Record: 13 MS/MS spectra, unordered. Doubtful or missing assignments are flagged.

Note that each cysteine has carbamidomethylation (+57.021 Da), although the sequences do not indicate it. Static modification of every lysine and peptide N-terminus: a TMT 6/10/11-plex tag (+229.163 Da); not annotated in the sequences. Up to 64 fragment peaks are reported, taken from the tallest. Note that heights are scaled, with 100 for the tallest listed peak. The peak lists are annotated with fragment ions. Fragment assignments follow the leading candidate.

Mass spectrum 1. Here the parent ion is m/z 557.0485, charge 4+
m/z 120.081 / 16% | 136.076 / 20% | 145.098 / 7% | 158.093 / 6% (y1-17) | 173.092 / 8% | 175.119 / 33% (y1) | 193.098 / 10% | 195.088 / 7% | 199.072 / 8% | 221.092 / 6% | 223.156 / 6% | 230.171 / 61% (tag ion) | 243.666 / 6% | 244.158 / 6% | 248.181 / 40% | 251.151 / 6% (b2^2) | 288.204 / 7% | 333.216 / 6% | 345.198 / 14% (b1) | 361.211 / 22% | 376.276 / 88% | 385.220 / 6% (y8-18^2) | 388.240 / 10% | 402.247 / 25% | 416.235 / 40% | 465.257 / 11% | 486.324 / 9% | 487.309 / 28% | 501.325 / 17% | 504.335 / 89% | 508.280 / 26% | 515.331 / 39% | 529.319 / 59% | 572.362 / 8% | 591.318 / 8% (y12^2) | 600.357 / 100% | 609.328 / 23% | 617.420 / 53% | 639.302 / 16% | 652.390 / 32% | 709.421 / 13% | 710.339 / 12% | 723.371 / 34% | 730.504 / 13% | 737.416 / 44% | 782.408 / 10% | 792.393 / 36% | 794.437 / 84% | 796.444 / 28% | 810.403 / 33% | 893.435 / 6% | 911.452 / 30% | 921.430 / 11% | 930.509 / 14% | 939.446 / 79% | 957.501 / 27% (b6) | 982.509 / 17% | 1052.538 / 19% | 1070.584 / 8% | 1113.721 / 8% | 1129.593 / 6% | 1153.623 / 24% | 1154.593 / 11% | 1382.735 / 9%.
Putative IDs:
- DRMPVESSAVHGVVSRGGR: 30%
- DHGRYVITATNSCGSK via the M+1 peak: 20%
The evidence is split between these peptides.

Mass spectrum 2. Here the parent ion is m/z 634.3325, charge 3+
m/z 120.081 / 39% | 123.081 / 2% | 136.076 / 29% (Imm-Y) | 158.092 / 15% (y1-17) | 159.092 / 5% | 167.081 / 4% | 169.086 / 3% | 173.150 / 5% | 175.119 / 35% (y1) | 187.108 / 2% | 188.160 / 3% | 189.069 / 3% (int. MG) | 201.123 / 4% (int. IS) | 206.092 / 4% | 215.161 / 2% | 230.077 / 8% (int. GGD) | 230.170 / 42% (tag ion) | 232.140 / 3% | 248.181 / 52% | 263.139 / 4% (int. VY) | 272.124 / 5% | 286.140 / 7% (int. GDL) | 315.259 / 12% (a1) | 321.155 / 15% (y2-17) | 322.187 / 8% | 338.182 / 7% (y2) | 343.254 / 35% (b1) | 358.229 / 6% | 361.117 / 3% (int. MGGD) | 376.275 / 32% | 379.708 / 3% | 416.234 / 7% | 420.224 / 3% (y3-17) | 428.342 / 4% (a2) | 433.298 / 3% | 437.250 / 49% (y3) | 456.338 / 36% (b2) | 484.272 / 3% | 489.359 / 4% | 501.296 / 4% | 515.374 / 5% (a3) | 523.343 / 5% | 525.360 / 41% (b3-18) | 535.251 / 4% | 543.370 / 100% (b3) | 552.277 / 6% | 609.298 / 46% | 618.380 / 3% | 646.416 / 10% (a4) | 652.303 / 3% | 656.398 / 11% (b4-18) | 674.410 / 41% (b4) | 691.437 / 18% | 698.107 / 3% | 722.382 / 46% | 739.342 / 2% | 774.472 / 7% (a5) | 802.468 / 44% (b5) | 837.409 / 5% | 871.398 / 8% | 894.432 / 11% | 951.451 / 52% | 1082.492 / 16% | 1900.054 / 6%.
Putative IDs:
- IISMQMGGDLGEVYR via the M+3 peak: 99%

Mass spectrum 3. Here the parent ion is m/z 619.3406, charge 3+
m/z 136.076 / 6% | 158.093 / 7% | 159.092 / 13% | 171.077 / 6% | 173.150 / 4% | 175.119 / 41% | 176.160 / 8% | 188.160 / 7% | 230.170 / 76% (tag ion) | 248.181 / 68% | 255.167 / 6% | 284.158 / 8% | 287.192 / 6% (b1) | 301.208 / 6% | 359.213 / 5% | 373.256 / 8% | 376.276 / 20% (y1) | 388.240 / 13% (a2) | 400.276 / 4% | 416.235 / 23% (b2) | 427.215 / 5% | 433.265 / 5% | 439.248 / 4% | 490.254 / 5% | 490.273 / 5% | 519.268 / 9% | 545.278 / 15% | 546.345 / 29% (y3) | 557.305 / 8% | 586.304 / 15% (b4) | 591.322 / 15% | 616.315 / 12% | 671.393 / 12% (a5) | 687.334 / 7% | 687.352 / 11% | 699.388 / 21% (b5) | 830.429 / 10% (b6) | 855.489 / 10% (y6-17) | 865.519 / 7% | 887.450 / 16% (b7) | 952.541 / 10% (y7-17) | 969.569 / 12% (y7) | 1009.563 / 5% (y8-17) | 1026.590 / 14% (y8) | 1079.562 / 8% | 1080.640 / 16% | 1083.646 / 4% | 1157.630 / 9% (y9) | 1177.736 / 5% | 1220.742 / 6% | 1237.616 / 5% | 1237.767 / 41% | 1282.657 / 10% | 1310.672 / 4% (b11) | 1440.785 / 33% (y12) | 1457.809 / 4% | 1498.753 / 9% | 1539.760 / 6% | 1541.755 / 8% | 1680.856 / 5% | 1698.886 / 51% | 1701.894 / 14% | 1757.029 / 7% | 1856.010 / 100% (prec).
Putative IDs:
- GEP[Oxidation]GLMGPP[Oxidation]GRP[Oxidation]GK: 70%

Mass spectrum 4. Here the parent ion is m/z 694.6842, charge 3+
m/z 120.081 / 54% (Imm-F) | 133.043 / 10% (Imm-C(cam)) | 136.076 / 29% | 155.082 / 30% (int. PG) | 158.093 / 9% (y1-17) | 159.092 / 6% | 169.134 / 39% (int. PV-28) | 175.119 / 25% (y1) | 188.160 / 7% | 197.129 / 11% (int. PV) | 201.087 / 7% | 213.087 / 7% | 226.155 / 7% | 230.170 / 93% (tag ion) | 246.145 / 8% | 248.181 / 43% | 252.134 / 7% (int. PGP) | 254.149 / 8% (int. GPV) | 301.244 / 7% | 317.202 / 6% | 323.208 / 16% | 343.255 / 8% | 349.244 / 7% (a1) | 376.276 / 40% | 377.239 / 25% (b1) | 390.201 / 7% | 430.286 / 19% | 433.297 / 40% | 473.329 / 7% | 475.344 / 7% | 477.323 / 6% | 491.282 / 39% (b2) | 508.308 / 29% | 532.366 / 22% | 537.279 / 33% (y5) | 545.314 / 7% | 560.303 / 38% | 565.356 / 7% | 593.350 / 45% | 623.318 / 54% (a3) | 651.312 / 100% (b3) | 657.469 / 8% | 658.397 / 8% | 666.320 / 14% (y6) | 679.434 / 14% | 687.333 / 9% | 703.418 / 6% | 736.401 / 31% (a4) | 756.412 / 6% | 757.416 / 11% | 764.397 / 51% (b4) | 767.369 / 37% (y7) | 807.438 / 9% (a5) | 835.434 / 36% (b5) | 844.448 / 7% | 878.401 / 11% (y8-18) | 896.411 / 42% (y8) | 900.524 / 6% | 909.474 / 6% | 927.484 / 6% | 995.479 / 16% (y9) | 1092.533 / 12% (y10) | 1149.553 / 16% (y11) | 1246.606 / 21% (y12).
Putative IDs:
- FNCLAPGPVETEGAFSR via the M+1 peak: 99%

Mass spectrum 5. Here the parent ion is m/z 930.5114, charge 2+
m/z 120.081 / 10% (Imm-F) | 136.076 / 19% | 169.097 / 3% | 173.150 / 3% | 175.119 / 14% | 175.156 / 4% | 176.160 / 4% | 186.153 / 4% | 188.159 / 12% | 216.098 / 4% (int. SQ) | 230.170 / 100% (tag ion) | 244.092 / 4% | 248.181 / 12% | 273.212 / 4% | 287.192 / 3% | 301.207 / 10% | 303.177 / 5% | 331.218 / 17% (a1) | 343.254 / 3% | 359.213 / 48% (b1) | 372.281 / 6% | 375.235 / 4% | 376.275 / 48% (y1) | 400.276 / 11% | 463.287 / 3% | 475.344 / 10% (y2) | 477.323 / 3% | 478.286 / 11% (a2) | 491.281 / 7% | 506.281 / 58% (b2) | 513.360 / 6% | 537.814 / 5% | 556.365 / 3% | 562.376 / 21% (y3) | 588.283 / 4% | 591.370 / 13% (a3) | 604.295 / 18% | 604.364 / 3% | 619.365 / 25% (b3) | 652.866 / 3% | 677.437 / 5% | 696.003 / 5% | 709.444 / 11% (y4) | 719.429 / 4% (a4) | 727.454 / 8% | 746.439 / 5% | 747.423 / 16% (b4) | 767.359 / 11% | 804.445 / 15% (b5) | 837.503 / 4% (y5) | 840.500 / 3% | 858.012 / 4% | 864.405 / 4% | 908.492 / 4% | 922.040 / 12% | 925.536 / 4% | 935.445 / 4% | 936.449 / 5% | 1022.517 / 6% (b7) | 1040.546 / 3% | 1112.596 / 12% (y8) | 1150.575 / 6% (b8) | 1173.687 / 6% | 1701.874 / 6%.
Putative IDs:
- EFIQGMSQFSVK via the M+1 peak: 99%

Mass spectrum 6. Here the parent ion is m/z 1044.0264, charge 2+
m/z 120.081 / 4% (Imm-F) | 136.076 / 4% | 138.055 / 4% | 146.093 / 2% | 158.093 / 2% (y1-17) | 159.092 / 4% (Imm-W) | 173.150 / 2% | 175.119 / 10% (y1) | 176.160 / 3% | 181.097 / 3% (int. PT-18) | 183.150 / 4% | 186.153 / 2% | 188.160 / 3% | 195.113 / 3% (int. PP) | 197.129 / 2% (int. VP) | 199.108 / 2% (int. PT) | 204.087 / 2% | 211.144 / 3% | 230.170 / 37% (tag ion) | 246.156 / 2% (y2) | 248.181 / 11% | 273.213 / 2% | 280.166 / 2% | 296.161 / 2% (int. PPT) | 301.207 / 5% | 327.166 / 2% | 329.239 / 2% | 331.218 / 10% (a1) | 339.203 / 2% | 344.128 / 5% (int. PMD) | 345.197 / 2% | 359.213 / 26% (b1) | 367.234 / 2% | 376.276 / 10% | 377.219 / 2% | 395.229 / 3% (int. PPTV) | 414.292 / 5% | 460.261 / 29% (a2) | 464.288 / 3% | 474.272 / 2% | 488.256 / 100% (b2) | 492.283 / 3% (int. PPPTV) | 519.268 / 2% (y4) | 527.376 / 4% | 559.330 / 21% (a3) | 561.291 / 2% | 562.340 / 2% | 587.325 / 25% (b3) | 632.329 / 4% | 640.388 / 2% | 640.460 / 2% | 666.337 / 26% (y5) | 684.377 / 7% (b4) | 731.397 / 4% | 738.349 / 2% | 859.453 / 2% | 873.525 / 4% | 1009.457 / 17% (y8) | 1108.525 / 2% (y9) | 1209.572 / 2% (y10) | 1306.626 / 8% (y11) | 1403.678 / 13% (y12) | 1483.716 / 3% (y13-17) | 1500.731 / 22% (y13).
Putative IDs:
- Q[Deamidated]EVPPPTVPMDFSWAR: 99%

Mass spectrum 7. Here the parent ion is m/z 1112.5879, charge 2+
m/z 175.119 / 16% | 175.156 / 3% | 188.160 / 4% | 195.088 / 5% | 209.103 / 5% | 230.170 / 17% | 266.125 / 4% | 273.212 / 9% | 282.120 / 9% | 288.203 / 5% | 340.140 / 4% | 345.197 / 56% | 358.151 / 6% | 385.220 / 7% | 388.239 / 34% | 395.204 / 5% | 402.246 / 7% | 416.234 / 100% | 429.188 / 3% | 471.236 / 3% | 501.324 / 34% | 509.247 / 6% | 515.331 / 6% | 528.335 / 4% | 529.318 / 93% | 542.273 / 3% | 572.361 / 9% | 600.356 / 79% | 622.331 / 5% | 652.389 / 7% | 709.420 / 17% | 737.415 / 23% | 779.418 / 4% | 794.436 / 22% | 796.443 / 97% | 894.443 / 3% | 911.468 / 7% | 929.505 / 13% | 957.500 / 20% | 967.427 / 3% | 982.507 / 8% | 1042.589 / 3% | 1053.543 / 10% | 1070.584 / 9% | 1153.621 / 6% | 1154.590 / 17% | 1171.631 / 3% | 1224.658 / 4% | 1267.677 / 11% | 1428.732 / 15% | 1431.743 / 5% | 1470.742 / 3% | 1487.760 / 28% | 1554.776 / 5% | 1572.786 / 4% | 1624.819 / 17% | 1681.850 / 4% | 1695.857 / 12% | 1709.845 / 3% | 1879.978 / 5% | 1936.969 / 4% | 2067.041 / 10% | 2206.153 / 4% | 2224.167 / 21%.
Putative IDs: no confident match

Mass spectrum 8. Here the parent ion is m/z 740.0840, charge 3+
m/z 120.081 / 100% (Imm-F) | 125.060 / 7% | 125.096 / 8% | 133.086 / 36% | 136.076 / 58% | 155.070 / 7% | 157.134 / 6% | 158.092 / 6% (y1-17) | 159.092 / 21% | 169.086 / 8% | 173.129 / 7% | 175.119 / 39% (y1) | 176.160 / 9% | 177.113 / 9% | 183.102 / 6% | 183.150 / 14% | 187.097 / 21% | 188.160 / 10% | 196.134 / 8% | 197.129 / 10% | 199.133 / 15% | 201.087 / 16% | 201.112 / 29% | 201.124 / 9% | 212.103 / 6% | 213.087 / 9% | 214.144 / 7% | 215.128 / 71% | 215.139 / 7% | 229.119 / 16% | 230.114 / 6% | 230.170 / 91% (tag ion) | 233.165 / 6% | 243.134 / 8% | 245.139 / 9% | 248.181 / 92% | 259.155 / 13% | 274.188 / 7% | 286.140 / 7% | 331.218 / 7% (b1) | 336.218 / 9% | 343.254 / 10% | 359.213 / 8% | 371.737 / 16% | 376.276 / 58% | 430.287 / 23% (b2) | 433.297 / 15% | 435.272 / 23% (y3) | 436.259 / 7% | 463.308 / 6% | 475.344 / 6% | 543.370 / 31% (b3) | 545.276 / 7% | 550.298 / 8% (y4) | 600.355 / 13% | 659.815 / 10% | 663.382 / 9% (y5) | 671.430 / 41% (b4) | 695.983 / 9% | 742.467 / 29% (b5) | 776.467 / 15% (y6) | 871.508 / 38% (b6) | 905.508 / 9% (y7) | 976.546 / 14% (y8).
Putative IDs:
- TVIQAEIDAAAELIDFLR via the M+1 peak: 99%

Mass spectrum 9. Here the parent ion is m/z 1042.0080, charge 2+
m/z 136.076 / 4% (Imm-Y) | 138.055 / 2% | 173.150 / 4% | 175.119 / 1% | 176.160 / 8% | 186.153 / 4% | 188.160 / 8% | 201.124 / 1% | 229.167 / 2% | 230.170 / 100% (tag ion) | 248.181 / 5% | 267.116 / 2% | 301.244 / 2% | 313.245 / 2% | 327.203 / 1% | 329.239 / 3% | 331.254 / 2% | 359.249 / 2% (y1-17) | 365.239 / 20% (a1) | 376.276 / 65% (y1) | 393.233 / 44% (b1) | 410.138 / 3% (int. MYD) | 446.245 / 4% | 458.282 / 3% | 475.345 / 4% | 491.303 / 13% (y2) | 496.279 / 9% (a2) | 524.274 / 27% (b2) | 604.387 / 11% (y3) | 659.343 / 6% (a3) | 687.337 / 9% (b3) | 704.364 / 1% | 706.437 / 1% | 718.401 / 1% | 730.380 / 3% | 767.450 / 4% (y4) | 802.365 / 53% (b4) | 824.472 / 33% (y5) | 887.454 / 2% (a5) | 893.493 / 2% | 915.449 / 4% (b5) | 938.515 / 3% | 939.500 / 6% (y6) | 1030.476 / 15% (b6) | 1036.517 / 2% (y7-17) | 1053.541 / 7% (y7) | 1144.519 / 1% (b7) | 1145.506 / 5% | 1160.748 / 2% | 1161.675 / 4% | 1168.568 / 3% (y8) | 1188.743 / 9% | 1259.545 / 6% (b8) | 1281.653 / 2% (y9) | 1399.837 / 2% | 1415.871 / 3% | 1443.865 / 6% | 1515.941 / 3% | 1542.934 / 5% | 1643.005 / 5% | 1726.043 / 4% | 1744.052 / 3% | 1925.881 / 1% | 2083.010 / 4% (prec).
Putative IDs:
- YMYDIDNN[Deamidated]GYLDK: 95%

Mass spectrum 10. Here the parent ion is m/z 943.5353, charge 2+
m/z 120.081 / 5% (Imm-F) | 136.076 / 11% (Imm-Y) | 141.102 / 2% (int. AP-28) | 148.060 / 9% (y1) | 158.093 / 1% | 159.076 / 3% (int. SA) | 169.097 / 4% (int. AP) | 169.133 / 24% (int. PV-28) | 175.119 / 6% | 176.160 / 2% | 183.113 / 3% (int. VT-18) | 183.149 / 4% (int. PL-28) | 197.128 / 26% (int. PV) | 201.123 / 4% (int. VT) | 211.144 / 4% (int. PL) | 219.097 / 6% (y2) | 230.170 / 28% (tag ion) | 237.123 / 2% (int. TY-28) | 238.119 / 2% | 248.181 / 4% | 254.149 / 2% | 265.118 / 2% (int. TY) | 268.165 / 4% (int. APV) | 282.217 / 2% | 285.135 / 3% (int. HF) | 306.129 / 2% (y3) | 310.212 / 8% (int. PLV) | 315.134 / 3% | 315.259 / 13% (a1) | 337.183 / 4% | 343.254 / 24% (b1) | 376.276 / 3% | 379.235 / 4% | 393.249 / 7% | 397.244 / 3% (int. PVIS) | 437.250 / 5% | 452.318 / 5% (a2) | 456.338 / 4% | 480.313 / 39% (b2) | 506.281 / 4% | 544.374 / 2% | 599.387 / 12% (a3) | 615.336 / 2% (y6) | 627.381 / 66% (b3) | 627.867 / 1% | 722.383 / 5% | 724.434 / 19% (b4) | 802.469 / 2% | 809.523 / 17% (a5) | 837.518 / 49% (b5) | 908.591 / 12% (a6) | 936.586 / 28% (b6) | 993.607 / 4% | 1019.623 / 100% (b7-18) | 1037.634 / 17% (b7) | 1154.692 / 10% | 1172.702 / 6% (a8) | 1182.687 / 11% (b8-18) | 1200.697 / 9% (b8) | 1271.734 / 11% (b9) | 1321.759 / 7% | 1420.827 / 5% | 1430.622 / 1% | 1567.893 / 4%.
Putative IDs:
- IHFPLVTYAPVISAE: 99%

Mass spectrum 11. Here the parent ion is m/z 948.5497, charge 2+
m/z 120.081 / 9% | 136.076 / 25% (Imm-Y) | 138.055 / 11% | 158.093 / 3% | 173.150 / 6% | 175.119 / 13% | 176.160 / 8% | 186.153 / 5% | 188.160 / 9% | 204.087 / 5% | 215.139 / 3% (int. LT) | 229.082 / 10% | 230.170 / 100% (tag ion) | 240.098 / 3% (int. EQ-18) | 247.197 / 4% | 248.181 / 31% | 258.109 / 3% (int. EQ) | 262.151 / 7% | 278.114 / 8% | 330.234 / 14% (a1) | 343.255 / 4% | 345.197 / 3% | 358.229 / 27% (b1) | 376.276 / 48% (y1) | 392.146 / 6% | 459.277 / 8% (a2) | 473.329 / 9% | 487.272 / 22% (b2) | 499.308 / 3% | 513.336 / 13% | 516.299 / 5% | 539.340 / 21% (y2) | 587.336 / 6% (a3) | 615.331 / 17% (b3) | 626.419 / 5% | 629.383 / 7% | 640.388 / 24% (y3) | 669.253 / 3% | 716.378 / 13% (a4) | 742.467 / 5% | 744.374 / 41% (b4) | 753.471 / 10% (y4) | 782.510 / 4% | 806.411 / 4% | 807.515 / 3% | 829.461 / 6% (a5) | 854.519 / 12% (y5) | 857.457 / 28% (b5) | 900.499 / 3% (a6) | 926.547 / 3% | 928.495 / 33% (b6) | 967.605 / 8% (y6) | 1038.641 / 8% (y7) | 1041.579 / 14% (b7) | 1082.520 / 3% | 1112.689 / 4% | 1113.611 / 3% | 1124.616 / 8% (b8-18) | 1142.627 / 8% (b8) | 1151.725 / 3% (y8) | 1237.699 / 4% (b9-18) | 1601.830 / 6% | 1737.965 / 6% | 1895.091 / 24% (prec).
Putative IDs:
- QEQELALTITYK via the M+1 peak: 99%

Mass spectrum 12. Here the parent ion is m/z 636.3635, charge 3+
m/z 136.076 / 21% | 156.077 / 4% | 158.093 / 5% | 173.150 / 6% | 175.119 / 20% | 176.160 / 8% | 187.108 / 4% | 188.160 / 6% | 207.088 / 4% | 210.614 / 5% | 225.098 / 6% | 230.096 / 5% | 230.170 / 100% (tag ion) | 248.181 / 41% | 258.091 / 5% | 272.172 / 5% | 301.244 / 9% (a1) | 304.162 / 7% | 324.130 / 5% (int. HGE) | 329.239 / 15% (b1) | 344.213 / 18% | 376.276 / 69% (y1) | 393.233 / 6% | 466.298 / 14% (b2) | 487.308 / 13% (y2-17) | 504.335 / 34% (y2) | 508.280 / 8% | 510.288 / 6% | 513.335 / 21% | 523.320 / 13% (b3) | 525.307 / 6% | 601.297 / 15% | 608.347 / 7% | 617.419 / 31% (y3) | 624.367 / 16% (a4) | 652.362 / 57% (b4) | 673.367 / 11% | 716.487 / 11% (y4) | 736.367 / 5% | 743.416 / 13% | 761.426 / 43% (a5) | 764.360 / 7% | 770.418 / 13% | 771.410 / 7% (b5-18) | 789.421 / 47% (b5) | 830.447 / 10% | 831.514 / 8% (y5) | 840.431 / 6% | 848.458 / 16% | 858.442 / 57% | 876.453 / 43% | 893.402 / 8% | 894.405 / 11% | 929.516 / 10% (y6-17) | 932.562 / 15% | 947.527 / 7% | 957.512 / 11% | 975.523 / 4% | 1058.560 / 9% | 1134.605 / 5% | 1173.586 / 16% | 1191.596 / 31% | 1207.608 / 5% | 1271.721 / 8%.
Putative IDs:
- VHGEHGIDDVIQK via the M+2 peak: 99%

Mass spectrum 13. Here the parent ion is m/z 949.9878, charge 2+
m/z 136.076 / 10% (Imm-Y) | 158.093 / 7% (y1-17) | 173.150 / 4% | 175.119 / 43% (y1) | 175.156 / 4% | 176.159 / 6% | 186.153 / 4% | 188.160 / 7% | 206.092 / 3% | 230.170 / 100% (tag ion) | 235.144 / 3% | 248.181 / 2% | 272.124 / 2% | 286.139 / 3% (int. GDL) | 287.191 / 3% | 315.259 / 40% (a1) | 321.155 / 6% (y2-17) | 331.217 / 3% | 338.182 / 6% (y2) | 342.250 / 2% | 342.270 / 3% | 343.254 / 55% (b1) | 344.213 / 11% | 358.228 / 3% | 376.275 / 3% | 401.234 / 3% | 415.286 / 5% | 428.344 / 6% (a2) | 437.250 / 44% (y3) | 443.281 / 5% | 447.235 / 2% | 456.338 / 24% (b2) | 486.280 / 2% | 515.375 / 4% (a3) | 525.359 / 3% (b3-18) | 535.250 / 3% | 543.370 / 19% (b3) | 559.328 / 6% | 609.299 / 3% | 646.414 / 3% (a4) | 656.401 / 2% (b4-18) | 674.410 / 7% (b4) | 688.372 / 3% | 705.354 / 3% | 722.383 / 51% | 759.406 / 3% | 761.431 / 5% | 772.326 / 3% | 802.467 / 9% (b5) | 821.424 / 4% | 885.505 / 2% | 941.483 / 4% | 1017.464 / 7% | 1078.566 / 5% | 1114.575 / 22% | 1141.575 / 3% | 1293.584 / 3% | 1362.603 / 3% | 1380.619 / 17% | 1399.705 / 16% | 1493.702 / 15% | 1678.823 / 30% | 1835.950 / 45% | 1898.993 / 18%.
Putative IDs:
- IISMQMGGDLGEVYR via the M+1 peak: 99%

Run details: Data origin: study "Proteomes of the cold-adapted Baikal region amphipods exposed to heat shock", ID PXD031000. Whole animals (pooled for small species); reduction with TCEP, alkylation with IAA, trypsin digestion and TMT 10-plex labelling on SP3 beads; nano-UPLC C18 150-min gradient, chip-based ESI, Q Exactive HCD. The enzyme used for digestion was trypsin. Tandem mass spectra were obtained on Q Exactive. Fragment m/z values are singly charged equivalents where a charge could be assigned, and as recorded otherwise.